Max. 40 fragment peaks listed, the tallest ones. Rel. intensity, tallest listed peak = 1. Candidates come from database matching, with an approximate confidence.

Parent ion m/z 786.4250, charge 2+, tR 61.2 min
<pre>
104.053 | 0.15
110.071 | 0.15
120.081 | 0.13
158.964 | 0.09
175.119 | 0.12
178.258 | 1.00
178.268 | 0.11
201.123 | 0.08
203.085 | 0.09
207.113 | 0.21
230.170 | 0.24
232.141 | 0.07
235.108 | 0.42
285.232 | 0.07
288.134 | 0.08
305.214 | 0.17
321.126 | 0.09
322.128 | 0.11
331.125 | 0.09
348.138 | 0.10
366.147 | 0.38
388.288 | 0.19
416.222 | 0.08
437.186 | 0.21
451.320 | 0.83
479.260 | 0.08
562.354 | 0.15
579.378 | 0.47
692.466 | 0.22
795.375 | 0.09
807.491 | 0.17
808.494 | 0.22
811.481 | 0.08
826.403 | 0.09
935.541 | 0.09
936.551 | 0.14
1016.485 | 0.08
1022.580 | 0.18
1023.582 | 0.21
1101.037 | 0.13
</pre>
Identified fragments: 451.320 y1, 579.378 y2, 692.466 y3, 807.491 y4, 935.541 y5, 1022.580 y6, 235.108 b2, 366.147 b3, 437.186 b4, 562.354 y2-NH3, 348.138 b3-H2O, 207.113 a2, 201.123 int(LS), 203.085 int(MA), 331.125 int(SQD), 104.053 M immonium, 120.081 F immonium, 305.214 intact tag, 1023.582 y6+i
Proposed sequence: SFMALSQDIQK(+304.21)
Confidence: almost certain, 99%
Precursor error: +0.3 ppm | Share of listed intensity explained: 57% | Bonds covered: 9 of 10 | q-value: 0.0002 | Organism: Mus musculus | Observed mass: 1570.835 Da | Residues whose order the peaks leave open: S1-F2

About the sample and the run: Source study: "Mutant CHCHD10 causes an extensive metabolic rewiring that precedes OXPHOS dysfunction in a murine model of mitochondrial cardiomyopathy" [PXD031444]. Organism(s): Mus musculus. Sample conditions: material: heart. Enzymatic digestion was performed using trypsin. MS2 spectra: HCD, acquired on Orbitrap Fusion Lumos.